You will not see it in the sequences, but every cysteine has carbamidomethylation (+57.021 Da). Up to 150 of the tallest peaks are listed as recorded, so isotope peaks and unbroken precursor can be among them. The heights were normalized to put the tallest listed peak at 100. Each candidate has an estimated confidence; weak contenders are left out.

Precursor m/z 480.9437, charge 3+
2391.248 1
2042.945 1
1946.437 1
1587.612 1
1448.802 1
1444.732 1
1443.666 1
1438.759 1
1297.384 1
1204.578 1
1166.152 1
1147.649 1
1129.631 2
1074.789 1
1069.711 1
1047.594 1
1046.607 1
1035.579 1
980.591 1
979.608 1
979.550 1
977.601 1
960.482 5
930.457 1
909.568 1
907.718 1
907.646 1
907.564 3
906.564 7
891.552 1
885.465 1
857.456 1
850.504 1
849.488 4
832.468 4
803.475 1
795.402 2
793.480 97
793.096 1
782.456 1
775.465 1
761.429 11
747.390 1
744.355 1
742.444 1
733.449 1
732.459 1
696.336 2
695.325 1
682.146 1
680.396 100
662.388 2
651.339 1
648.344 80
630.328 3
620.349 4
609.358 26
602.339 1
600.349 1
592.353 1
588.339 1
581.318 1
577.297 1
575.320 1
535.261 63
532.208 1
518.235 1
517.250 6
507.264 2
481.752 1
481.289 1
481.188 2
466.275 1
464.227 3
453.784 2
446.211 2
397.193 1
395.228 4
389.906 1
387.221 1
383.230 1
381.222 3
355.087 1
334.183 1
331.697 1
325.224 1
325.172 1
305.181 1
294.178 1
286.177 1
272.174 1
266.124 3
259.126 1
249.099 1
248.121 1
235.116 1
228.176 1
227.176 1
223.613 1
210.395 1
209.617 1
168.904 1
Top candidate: HQPTAIIAK[+86.0368]TFK (confidence 90%)
Modifications: hydroxyisobutyrylation on K9
Chemical formula: C67H109N17O18
Calculated mass: 1439.8136 Da
Bond coverage: 8 of 11
Organism: Mus musculus
Neutral mass: 1439.809 Da
Peak assignments:
223.613,b4-H2O++
227.176,int. II
249.099,b2-NH3+
259.126,b5-H2O++
266.124,b2+
286.177,int. AK[+86.0368]
294.178,y2+
305.181,y4++
331.697,y5-H2O++
381.222,b7++
383.230,int. PTAI
387.221,int. AK[+86.0368]T
395.228,y3+
446.211,b4-H2O+
453.784,y7++
464.227,b4+
507.264,a5+
517.250,b5-H2O+
518.235,b5-NH3+
535.261,b5+
609.358,y4+
620.349,a6+
648.344,b6+
662.388,y5-H2O+
680.396,y5+
761.429,b7+
775.465,y6-H2O+
793.480,y6+
832.468,b8+
906.564,y7+
907.564,y7+ isotope
977.601,y8+
1129.631,b10-H2O+
1147.649,b10+

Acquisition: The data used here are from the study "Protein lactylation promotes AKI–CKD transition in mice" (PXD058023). The sample was taken from Mus musculus. Sample conditions: material: kidney. The sample was digested using trypsin. Data were collected on timsTOF Pro. Peaks come from MaxQuant's processed lists, in which most multiply charged fragments are given as 1+.